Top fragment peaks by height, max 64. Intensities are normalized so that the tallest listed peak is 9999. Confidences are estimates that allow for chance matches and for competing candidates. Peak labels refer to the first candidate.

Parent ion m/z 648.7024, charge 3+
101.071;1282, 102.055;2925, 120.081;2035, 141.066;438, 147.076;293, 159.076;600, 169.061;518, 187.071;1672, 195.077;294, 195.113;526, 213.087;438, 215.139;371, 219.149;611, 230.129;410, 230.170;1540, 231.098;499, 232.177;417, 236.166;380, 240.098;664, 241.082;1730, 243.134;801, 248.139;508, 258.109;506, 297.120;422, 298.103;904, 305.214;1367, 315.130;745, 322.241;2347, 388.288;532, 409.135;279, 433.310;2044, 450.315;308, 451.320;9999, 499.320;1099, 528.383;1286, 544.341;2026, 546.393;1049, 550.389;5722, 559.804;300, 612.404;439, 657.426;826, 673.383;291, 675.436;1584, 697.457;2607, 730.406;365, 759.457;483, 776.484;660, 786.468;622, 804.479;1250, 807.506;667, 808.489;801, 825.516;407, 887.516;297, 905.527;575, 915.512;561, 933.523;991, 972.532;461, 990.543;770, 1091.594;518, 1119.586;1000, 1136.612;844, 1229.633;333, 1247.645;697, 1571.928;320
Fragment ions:
ion	m/z
y1 +K(tmtpro)	451.32
y2 +V	550.39
y3 +F	697.46
y4 +Q	825.52
b2 +K(tmtpro)L	546.39
b3 +E	675.44
b4 +E	804.48
b5 +E	933.52
b6 +G	990.54
b7 +E	1119.59
b8 +Q	1247.65
y1-H2O	433.31
y4-H2O	807.51
y4-NH3	808.49
b2-H2O	528.38
b3-H2O	657.43
b4-H2O	786.47
b5-H2O	915.51
b6-H2O	972.53
b8-H2O	1229.63
a4	776.48
a5	905.53
a7	1091.59
int. EG-CO	159.08
int. EG-H2O	169.06
int. EG	187.07
int. LE-CO	215.14
int. EQ-H2O	240.10
int. LE	243.13
int. EQ	258.11
int. GEQ-H2O	297.12
int. GEQ	315.13
immonium Q	101.07
immonium E	102.06
immonium F	120.08
intact tag	305.21
Putative IDs: {"K(tmtpro)LEEEGEQFVK(tmtpro)": 0.50, "(tmtpro)-KLEEEGEQFVK(tmtpro)": 0.45}
The fragments leave the site open.
Protein: Sterol carrier protein 2 (SCP2, P22307)
Protein's organism: Homo sapiens

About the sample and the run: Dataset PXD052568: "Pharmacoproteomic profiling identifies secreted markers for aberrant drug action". The biological source of the sample is Homo sapiens. The study profiled the effects of 46 drugs and 8 tool compounds with different levels of liver-injury concern on the secretome of HepaRG hepatocyte-like cells, using TMT-based proteomics. Intracellular thermal proteome profiling was used to link dysregulated mechanisms to extracellular markers. Secretome or cell samples prepared by SP3 with trypsin/LysC digestion, TMT or TMTpro labelling, and high-pH reversed-phase fractionation. Nano-LC C18 (50 cm) separation, data-dependent HCD on Q Exactive or Orbitrap Fusion Lumos. Recorded for this sample: strain: HepaRG. Digested with trypsin.